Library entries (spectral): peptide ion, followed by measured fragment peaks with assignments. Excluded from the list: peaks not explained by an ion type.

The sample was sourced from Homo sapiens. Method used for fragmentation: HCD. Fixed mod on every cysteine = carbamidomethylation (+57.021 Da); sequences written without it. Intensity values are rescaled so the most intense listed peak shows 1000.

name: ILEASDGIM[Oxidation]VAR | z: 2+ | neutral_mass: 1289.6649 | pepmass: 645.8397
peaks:
m/z 175.120 intensiteit 119 (y1)
m/z 199.180 intensiteit 1000 (a2)
m/z 201.087 intensiteit 56 (internal EA)
m/z 215.138 intensiteit 69 (internal LE-CO)
m/z 227.175 intensiteit 626 (b2)
m/z 243.134 intensiteit 228 (internal LE)
m/z 246.156 intensiteit 151 (y2)
m/z 314.170 intensiteit 70 (internal LEA)
m/z 345.224 intensiteit 71 (y3)
m/z 356.217 intensiteit 200 (b3)
m/z 428.261 intensiteit 62 (y4-CH4SO)
m/z 492.260 intensiteit 229 (y4)
m/z 598.369 intensiteit 269 (y6-CH4SO)
m/z 636.832 intensiteit 77 (prec-H2O 2+)
m/z 662.364 intensiteit 372 (y6)
m/z 713.389 intensiteit 46 (y7-CH4SO)
m/z 777.394 intensiteit 231 (y7)
m/z 800.426 intensiteit 301 (y8-CH4SO)
m/z 864.424 intensiteit 569 (y8)
m/z 871.458 intensiteit 352 (y9-CH4SO)
m/z 935.459 intensiteit 556 (y9)
m/z 1000.506 intensiteit 624 (y10-CH4SO)
m/z 1046.498 intensiteit 147 (y10-H2O)
m/z 1064.504 intensiteit 751 (y10)
//
Estimated probability: 99%

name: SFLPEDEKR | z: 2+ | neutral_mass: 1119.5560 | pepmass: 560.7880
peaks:
m/z 120.081 intensiteit 40 (imm F)
m/z 175.120 intensiteit 78 (y1)
m/z 199.108 intensiteit 22 (internal PE-CO)
m/z 207.113 intensiteit 525 (a2)
m/z 227.103 intensiteit 26 (internal PE)
m/z 235.108 intensiteit 516 (b2)
m/z 303.215 intensiteit 97 (y2)
m/z 342.131 intensiteit 22 (internal PED)
m/z 348.193 intensiteit 39 (b3)
m/z 378.190 intensiteit 11 (y6-H2O 2+)
m/z 387.194 intensiteit 411 (y6 2+)
m/z 432.257 intensiteit 74 (y3)
m/z 443.736 intensiteit 124 (y7 2+)
m/z 471.175 intensiteit 22 (internal PEDE)
m/z 547.286 intensiteit 94 (y4)
m/z 599.269 intensiteit 17 (internal PEDEK)
m/z 658.319 intensiteit 11 (y5-H2O)
m/z 676.327 intensiteit 101 (y5)
m/z 755.367 intensiteit 17 (y6-H2O)
m/z 756.358 intensiteit 32 (y6-NH3)
m/z 773.381 intensiteit 1000 (y6)
m/z 886.466 intensiteit 119 (y7)
//
Estimated probability: 99%